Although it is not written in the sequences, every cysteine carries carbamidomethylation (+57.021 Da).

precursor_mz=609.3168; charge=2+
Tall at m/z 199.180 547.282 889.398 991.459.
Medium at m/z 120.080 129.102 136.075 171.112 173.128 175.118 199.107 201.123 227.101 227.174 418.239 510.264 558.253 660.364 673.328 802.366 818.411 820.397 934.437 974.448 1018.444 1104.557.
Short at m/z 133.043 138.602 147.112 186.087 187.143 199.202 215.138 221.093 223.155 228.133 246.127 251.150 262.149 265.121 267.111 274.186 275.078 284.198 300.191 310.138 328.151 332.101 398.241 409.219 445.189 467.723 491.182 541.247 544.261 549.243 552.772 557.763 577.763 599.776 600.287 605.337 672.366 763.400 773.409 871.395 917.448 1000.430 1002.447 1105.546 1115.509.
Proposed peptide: LLGNCIEGSVR, very strong, 99%
Mods: only the fixed ones
Elemental formula: C50H88N16O17S
Share of listed intensity explained: 49%
Bond coverage: 9 of 10
Taxon: Caenorhabditis elegans
Precursor neutral mass: 1216.619 Da
Order not fixed by the main ion series: G8-S9
Fragment ions:
mz,ion
133.043,C(cam) immonium
171.112,int(LG)
175.118,y1
199.180,a2
227.174,b2
274.186,y2
275.078,int(NC)
284.198,b3
332.101,int(GNC)
398.241,b4
418.239,y4
467.723,y8++
541.247,b5-NH3
544.261,y10-NH3++
547.282,y5
552.772,y10++
660.364,y6
820.397,y7
934.437,y8
991.459,y9
1104.557,y10

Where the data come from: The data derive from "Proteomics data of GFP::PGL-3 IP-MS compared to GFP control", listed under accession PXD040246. The sample originates from Caenorhabditis elegans. Experimental condition: material: embryos; treatment: heat stress (26 °C); extract: GFP-Trap immunoprecipitation. Enzymatic digestion was performed using trypsin. Instrument = Orbitrap Exploris 480; fragmentation = HCD.